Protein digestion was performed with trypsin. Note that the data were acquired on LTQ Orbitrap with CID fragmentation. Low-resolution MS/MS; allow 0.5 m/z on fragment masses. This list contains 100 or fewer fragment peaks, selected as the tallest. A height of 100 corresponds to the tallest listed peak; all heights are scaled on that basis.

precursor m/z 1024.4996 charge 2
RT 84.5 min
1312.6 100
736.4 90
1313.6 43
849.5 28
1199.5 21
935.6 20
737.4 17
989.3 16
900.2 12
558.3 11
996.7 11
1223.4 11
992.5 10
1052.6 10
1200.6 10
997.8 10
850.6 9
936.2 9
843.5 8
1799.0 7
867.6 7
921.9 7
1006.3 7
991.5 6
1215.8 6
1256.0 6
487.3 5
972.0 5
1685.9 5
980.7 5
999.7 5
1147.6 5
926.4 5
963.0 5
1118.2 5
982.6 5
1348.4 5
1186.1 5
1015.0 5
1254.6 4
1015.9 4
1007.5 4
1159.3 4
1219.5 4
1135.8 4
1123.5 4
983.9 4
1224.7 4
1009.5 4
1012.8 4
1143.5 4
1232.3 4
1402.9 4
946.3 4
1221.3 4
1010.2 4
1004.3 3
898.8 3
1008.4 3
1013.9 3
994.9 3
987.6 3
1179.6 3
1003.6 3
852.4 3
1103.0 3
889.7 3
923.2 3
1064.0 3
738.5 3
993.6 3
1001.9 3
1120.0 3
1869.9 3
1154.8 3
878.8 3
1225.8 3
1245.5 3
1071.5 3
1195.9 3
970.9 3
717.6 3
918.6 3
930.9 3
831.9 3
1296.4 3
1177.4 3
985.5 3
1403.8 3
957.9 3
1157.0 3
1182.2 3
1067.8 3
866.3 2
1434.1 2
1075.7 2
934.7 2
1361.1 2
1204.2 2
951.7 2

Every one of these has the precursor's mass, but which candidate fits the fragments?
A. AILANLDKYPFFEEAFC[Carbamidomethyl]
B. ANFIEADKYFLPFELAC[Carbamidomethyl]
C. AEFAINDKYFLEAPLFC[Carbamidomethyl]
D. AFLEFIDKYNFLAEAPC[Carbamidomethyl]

Chosen: B (ANFIEADKYFLPFELAC[Carbamidomethyl]).

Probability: 0.99
Peak annotations:
558.3 b5-17
736.4 y6
843.5 b14^2+
849.5 y7
850.6 y7 isotope
900.2 b15^2+
935.6 b16^2+
989.3 y16^2+
996.7 y8
1052.6 b9
1199.5 b10
1200.6 b10 isotope
1312.6 b11
1313.6 b11 isotope
1685.9 b14
1799.0 b15